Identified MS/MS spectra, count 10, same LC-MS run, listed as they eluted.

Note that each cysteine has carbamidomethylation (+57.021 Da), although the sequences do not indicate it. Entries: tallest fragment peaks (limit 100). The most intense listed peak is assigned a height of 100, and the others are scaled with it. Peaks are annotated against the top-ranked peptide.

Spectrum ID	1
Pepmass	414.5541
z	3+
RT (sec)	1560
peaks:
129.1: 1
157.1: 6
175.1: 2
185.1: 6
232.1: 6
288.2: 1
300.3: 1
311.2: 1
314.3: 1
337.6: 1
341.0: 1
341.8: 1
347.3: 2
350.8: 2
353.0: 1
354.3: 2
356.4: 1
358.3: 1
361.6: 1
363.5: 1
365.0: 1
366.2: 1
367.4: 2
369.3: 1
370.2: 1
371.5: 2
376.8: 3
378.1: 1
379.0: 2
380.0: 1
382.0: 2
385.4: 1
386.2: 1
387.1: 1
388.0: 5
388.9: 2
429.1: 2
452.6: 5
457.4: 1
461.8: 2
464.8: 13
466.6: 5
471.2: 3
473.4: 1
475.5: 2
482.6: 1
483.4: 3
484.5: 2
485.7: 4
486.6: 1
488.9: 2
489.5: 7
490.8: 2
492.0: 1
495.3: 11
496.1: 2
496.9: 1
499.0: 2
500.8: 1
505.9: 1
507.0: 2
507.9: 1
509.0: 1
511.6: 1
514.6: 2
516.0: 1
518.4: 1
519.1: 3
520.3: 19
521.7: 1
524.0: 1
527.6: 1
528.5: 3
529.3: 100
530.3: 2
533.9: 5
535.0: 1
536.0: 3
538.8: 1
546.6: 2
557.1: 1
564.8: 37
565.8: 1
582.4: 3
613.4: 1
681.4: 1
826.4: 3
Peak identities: y1 +R at 175.1, y2 +G at 232.1, y7^2 at 379.0, y9^2 +DG at 464.8, y10^2 +E at 529.3, y11^2 +A at 564.8, b2 +LA at 185.1, y10-H2O^2 at 520.3
Candidate: LAEDGPAIKDGR (firm)
Calculated monoisotopic mass: 1240.6412 Da
Residues whose order the peaks leave open: D4-G5, P6-D10

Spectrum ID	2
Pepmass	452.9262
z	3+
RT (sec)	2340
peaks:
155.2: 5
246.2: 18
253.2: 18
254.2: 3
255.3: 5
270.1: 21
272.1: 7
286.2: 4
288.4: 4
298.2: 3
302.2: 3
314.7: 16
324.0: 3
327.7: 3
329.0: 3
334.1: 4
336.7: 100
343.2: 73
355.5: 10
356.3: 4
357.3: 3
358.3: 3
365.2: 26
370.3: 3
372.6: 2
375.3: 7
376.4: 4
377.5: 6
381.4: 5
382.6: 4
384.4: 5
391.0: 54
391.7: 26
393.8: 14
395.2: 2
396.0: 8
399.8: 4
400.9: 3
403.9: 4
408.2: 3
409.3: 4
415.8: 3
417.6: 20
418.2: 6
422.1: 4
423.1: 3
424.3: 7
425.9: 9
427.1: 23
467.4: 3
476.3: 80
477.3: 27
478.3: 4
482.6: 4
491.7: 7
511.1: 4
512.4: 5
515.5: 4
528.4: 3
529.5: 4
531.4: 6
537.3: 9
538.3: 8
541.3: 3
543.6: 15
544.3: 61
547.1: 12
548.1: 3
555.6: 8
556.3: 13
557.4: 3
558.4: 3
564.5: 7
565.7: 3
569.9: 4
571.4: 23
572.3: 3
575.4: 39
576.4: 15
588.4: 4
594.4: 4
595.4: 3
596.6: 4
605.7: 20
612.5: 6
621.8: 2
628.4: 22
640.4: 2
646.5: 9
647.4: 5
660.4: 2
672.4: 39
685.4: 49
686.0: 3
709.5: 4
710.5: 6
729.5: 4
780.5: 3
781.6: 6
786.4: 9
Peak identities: y2 +VK at 246.2, y3 +E at 375.3, y4 +T at 476.3, y5 +V at 575.4, y6 +P at 672.4, y6^2 at 336.7, y7 +G at 729.5, y7^2 at 365.2, y8 +G at 786.4, y8^2 at 393.8, y11^2 +PGF at 544.3, b2 +LR at 270.1, b4 +PG at 424.3, b5 +F at 571.4, b6 +G at 628.4, b6^2 at 314.7, b7 +G at 685.4, b7^2 at 343.2, b11^2 at 556.3, b12^2 +V at 605.7, b2-NH3 at 253.2, y4 13C at 477.3, b5 13C at 572.3, y5 13C at 576.4
Candidate: LRPGFGGPVTEVK (firm)
Calculated monoisotopic mass: 1355.7561 Da
Residues whose order the peaks leave open: L1-R2, P3-G4

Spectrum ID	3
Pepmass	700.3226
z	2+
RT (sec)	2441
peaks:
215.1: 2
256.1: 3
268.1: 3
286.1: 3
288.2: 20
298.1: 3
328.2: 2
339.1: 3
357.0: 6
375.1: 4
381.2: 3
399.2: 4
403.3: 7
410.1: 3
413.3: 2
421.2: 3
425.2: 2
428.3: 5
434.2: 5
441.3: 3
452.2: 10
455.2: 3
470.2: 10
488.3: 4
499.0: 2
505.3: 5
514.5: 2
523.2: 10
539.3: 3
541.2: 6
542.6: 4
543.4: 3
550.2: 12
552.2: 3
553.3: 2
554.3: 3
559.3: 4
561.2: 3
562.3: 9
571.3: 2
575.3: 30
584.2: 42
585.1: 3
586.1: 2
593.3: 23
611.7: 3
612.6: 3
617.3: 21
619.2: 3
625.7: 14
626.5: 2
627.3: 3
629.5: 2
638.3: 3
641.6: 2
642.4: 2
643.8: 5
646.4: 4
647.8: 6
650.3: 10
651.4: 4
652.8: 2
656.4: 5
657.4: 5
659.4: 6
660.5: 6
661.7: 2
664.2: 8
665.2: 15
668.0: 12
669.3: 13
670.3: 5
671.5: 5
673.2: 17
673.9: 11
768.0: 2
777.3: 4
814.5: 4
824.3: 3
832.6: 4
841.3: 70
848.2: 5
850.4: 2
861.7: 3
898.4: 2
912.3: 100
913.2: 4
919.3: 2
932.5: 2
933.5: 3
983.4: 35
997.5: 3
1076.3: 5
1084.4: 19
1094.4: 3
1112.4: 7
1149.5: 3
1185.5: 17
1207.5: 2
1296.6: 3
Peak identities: y3 +DLR at 403.3, y4 +M[Oxidation] at 550.2, y6 +CM at 841.3, y7 +A at 912.3, y8 +A at 983.4, y9 +T at 1084.4, y10 +T at 1185.5, y10^2 at 593.3, b2 +IT at 215.1, b5 +TTA at 488.3, b6 +A at 559.3, b8 +CM at 850.4, b9 +M[Oxidation] at 997.5, b10 +D at 1112.4, y5-NH3 at 664.2, y6-NH3 at 824.3, y10-H2O^2 at 584.2, b3-H2O at 298.1, b4-H2O at 399.2, b5-H2O at 470.2, b6-H2O at 541.2, b10-H2O at 1094.4, b11-H2O at 1207.5, y2 or a3 at 288.2, y7 13C at 913.2
Candidate: ITTTAACMM[Oxidation]DLR (good)
Calculated monoisotopic mass: 1398.6305 Da
Residues whose order the peaks leave open: I1-T2, C7-M8, L11-R12

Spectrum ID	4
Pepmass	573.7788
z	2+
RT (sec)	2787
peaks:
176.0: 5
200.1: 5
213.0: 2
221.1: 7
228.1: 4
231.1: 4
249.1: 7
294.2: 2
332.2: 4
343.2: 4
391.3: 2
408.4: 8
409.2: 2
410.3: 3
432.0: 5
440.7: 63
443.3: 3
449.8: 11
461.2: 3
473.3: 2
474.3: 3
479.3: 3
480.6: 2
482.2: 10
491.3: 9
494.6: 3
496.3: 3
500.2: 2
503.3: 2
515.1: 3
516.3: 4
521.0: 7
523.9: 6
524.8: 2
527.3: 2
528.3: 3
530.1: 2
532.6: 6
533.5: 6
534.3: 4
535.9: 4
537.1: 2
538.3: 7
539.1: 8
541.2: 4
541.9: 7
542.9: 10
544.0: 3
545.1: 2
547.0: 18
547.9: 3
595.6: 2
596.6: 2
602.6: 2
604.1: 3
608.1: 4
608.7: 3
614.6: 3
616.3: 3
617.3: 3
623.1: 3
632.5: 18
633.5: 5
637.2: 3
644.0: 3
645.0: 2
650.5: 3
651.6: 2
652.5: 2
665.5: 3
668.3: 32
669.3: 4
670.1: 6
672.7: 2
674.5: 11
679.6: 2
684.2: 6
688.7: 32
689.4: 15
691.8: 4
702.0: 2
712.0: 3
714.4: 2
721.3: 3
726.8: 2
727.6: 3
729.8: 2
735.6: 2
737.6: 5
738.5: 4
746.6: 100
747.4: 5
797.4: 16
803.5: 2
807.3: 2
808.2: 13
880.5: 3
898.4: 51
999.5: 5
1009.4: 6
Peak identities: y2 +FK at 294.2, y3 +N at 408.4, y5 +LM[Oxidation] at 668.3, y6 +E at 797.4, y7 +T at 898.4, y7^2 at 449.8, y8 +T at 999.5, b2 +FT at 249.1, b4 +TE at 479.3, y3-NH3 at 391.3, y7-H2O^2 at 440.7, y8-H2O^2 at 491.3, b2-H2O at 231.1, b3-H2O at 332.2, b4-H2O at 461.2, b6-H2O at 721.3, y3 13C at 409.2, y5 13C at 669.3
Candidate: FTTELM[Oxidation]NFK (firm)
Calculated monoisotopic mass: 1145.5427 Da
Residues whose order the peaks leave open: L5-M6, F8-K9

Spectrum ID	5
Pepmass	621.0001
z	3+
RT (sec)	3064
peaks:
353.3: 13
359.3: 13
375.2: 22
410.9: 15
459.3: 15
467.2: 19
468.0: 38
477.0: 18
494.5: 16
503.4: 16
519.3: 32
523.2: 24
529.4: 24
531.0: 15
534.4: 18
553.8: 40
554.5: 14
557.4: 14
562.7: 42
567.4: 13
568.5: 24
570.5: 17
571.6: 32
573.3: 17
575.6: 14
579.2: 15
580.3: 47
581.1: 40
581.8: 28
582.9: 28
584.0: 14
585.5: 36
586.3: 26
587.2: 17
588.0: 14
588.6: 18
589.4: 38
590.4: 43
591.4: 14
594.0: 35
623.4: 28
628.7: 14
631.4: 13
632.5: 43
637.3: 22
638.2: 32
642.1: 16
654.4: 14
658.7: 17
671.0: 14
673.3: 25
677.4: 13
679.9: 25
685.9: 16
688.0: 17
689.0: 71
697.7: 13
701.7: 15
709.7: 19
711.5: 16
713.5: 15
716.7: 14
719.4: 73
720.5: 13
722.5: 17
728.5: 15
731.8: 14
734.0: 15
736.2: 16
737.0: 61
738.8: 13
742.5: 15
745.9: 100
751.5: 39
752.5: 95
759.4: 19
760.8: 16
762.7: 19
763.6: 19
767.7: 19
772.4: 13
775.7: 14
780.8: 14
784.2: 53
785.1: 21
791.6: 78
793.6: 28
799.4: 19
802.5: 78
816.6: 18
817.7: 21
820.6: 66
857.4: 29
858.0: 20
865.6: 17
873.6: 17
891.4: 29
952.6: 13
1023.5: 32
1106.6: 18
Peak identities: y3 +LVK at 359.3, y4 +C at 519.3, y6 +VT at 719.4, y7 +T at 820.6, y8 +A at 891.4, y10^2 +ES at 554.5, y11^2 +R at 632.5, y12^2 +L at 689.0, y13^2 +N at 745.9, y14^2 +L at 802.5, b10^2 at 571.6, y6 13C at 720.5
Candidate: EQLNLRESATVTCLVK (firm)
Calculated monoisotopic mass: 1859.9775 Da
Residues whose order the peaks leave open: E1-Q2, E7-S8, V11-T12, L14-K16

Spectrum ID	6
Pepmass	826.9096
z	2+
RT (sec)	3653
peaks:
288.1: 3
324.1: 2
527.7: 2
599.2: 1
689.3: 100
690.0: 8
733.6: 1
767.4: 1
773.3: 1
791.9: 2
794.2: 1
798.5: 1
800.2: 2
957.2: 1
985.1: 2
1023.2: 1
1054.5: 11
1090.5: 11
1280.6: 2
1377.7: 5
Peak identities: y2 +IR at 288.1, y6 at 773.3, y9 +PPS at 1054.5, y9^2 at 527.7, y11 +PE at 1280.6, y12 +P at 1377.7, y12^2 at 689.3, b5 at 599.2
Candidate: FQPPEPPSPWSDIR (good)
Calculated monoisotopic mass: 1651.7995 Da
Residues whose order the peaks leave open: F1-Q2, P4-E5, P6-S8, P9-D12, I13-R14

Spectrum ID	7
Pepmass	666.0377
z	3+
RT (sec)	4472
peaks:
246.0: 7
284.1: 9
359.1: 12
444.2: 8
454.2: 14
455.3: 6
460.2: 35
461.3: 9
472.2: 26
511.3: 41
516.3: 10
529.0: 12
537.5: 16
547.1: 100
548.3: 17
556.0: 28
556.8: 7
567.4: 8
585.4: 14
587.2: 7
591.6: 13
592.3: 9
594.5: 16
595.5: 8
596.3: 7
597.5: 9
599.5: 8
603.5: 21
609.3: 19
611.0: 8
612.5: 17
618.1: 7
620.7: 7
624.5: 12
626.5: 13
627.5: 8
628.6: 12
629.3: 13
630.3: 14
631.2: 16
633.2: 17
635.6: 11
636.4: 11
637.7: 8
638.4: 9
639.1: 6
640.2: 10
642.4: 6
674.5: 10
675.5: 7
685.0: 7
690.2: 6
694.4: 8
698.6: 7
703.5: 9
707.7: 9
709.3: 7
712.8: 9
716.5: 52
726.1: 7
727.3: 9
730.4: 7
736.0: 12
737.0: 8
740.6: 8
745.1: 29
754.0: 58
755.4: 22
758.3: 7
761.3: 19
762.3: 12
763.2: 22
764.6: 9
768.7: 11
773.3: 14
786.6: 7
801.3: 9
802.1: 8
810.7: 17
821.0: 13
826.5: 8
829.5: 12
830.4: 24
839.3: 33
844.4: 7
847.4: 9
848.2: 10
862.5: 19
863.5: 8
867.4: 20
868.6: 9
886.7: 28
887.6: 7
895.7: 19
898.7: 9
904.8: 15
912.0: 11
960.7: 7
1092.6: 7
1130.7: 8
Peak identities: y2 +AR at 246.0, y4 +TI at 460.2, y5 +S at 547.1, y7 +TL at 761.3, y8 +T at 862.5, y10^2 +TM[Oxidation] at 556.0, y11^2 +L at 612.5, y14^2 +TTV at 763.2, y16^2 +GI at 848.2, y17^2 +L at 904.8, b5 at 472.2, b7 +TT at 674.5, b8 +V at 773.3, y6-H2O at 642.4, y8-H2O at 844.4, y10-H2O at 1092.6, y14-H2O^2 at 754.0, b3-H2O at 284.1, b5-H2O at 454.2, b8-H2O at 755.4, b14-H2O^2 at 716.5, y3 or b4 at 359.1, y4 13C at 461.3, y8 13C at 863.5
Candidate: TSLGITTVLTM[Oxidation]TTLSTIAR (firm)
Calculated monoisotopic mass: 1995.0922 Da
Residues whose order the peaks leave open: T1-S2, G4-I5, T10-M11, T13-L14, T16-I17, A18-R19

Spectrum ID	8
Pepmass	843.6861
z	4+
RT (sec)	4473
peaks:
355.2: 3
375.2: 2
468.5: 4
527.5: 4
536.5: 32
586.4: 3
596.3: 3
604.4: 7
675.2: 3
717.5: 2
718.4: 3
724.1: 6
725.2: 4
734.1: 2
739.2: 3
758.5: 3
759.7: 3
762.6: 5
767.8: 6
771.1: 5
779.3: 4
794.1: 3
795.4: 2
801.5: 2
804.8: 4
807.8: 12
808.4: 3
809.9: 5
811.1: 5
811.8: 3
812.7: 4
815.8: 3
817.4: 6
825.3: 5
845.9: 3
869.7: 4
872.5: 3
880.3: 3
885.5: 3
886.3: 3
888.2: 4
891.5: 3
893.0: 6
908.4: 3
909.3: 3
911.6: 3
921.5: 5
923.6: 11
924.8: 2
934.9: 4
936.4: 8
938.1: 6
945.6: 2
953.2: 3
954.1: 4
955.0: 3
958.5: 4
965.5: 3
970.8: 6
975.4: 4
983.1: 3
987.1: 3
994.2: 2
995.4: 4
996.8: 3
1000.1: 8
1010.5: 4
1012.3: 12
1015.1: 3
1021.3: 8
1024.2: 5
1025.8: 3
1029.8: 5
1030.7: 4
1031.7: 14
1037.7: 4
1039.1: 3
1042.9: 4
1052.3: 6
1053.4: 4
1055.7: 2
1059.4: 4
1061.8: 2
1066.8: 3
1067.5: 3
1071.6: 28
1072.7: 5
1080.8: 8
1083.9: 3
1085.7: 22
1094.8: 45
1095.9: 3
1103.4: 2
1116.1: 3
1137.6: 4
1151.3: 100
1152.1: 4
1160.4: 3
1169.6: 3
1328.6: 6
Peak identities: y3 +LSR at 375.2, y5 +QT at 604.4, y6 +I at 717.5, y9 +PEQ at 1071.6, y9^2 at 536.5, b19^2 at 1094.8, b20^2 +I at 1151.3, b24^3 at 923.6, b26^3 +QT at 1000.1, b18-H2O^2 at 1012.3, b19-H2O^2 at 1085.7, b27-H2O^3 at 1031.7, y9 13C at 1072.7
Candidate: [Gln->pyro-Glu]-QALEQISDFRNTHITTTTFIPEQIQTLSR (firm)
Calculated monoisotopic mass: 3370.7157 Da
Residues whose order the peaks leave open: Q1-F19, P21-Q23, Q25-T26, L27-R29

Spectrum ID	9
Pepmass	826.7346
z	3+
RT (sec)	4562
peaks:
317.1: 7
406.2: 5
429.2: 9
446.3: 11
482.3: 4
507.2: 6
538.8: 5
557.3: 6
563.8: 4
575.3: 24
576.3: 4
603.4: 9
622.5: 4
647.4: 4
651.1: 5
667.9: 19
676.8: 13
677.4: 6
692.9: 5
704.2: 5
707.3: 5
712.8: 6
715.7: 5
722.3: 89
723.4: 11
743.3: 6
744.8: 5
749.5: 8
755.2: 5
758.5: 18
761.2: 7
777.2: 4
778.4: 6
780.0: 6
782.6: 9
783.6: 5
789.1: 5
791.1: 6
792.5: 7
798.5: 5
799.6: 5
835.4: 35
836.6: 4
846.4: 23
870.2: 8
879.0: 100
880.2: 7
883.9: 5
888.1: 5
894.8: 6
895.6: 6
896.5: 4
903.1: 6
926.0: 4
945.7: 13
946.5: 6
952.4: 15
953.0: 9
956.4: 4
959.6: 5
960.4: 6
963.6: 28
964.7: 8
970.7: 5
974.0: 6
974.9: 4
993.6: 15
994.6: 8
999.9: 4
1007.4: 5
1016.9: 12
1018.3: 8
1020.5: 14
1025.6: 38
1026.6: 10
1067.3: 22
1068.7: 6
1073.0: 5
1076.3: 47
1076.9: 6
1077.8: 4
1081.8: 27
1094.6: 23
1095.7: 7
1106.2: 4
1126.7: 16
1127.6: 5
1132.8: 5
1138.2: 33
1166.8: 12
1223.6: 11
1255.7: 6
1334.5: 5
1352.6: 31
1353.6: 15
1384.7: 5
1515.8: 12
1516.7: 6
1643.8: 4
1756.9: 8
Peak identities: y3 +LGK at 317.1, y4 +E at 446.3, y5 +E at 575.3, y6 +F at 722.3, y7 +L at 835.4, y8 +Q at 963.6, y9 +Y at 1126.7, y10 +E at 1255.7, y11 +E at 1384.7, y11^2 at 692.9, y12^2 +T at 743.3, y15^2 +TRF at 945.7, y16^2 +C at 1025.6, y17^2 +T at 1076.3, y18^2 +I at 1132.8, b4 at 429.2, b7 +CTR at 846.4, b8 +F at 993.6, b9 +T at 1094.6, b10 +E at 1223.6, b11 +E at 1352.6, b11^2 at 676.8, b12 +Y at 1515.8, b12^2 at 758.5, b13 +Q at 1643.8, b14 +L at 1756.9, b14^2 at 879.0, b15^2 +F at 952.4, b17^2 +EE at 1081.8, b18^2 +L at 1138.2, b19^2 +G at 1166.8, y5-H2O at 557.3, y17-H2O^2 at 1067.3, b10-H2O^2 at 603.4, b11-H2O^2 at 667.9, y5 13C at 576.3, y6 13C at 723.4, y7 13C at 836.6, y8 13C at 964.7, b8 13C at 994.6, b9 13C at 1095.7, y9 13C at 1127.6, b11 13C at 1353.6, b12 13C at 1516.7
Candidate: [Acetyl]-ATITCTRFTEEYQLFEELGK (firm)
Calculated monoisotopic mass: 2477.1784 Da
Residues whose order the peaks leave open: A1-T2, T6-R7

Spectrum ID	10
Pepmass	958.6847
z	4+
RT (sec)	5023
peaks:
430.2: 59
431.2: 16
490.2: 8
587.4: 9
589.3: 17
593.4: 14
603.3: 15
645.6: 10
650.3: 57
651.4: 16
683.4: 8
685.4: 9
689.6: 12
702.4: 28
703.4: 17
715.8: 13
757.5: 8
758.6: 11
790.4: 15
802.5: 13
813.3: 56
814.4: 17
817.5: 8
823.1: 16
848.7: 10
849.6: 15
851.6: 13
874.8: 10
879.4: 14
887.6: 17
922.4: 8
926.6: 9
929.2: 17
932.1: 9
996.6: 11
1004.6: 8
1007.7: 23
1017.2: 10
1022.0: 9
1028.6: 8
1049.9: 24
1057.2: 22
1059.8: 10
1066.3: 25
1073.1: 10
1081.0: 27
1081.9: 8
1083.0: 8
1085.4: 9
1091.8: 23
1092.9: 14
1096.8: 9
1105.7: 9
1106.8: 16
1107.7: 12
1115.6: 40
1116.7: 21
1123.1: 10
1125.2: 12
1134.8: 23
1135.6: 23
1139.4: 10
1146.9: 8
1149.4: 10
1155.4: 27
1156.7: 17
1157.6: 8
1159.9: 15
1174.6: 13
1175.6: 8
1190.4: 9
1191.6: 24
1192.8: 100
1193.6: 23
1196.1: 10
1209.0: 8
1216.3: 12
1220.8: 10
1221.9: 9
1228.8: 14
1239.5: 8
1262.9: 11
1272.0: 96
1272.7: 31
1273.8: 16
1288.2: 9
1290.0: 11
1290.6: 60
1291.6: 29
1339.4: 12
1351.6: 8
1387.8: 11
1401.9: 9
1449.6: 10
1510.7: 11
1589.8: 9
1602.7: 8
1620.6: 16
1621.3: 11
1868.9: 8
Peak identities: y4 at 430.2, y5 +Y at 593.4, y6 +G at 650.3, y7 +Y at 813.3, y13^2 at 758.6, y14 +S at 1602.7, y15^2 +V at 851.6, y19^2 at 1091.8, y21^2 +SD at 1192.8, y23^2 +SA at 1272.0, b4 at 490.2, b5 +I at 603.3, b6 +V at 702.4, b7 +D at 817.5, b11 at 1191.6, b12 +V at 1290.6, b21^2 at 1115.6, b23^2 +SN at 1216.3, b25^2 +FV at 1339.4, b20-H2O^2 at 1057.2, b26-H2O^2 at 1387.8, y4 13C at 431.2, y6 13C at 651.4, b6 13C at 703.4, y7 13C at 814.4, b12 13C at 1291.6
Candidate: FVENIVDSDDGVSASDFDFAVSNFVDNLYGYPEGK (firm)
Calculated monoisotopic mass: 3830.7112 Da
Residues whose order the peaks leave open: F1-N4, S8-G11, S13-A14, S15-D16, F17-A20, F24-V25, D26-L28, P32-K35

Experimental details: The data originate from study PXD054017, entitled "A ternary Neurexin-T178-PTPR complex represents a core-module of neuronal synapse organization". The study covers Mus musculus and Rattus norvegicus. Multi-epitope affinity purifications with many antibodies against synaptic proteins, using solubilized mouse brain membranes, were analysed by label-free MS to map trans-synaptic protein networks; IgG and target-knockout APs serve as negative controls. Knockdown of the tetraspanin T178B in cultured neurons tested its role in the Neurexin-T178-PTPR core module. Conditions of this sample: material: brain membrane fraction; treatment: affinity purification with anti-GBRA1; method: Orbitrap Elite, CID top10. Digested with trypsin. Fragment m/z values are accurate only to about 0.5.